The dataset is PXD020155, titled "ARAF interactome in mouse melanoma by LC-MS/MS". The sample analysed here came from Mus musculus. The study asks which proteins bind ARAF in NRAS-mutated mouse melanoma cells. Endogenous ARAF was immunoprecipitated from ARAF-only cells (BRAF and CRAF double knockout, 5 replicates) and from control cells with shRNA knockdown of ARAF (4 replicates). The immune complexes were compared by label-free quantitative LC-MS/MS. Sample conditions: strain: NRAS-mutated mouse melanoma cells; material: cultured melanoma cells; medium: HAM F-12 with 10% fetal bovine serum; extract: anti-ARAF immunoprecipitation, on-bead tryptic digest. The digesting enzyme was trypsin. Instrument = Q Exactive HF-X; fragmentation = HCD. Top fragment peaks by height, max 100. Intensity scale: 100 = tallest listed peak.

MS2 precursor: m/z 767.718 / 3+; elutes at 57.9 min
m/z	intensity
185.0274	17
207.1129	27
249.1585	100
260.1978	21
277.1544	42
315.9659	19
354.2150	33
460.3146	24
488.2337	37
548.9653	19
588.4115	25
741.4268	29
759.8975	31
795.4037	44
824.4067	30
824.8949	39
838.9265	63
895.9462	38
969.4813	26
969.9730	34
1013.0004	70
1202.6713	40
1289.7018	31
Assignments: y2 +LK (260.1978), y4 +SI (460.3146), y5 +K (588.4115), y12 (1202.6713), y13 +S (1289.7018), y15 2+ +ND (759.8975), y16 2+ +A (795.4037), y17 2+ +S (838.9265), y18 2+ +N (895.9462), y19 2+ +F (969.4813), y20 2+ +S (1013.0004), b2 +IY (277.1544), a2 (249.1585)
Ranked matches:
1) IYSFNSANDSGGSANLDKSILK, probability 0.99
Mods: none | Calculated mass: 2300.1285 Da | Intensity explained: 66% | Cleavages seen: 11 of 21 | Species: Mus musculus | Residues whose order the peaks leave open: I1-Y2, N8-D9, G11-D17, S19-I20, L21-K22